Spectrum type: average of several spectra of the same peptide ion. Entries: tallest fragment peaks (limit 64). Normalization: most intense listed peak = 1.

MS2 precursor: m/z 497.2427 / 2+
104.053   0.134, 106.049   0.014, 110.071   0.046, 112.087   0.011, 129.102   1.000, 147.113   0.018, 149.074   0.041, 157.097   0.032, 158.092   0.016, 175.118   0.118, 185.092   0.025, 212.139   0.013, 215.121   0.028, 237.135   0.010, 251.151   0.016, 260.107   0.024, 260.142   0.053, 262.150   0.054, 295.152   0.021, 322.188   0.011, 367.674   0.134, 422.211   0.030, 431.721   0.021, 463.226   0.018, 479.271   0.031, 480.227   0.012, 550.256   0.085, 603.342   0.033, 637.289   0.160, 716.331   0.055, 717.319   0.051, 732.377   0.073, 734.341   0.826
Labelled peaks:
175.118	y1
262.150	y2
463.226	y4
550.256	y5
637.289	y6
734.341	y7
367.674	y7++
431.721	y8++
260.142	b2
158.092	y1-NH3
716.331	y7-H2O
717.319	y7-NH3
157.097	int(PS-CO)
185.092	int(PS)
104.053	imm M
112.087	imm R-NH3
Best match: MKPSSSNSR [99%]
Mods: none
Chemical formula: C38H68N14O15S
Theoretical neutral mass: 992.4709 Da
Explained intensity: 56%
Bonds covered: 7 of 8
Source protein: Der GTPase-activating protein YihI (yihI, P0A8H6)
Location: 1-9

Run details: Taxonomy: Escherichia coli. Fragmented by HCD.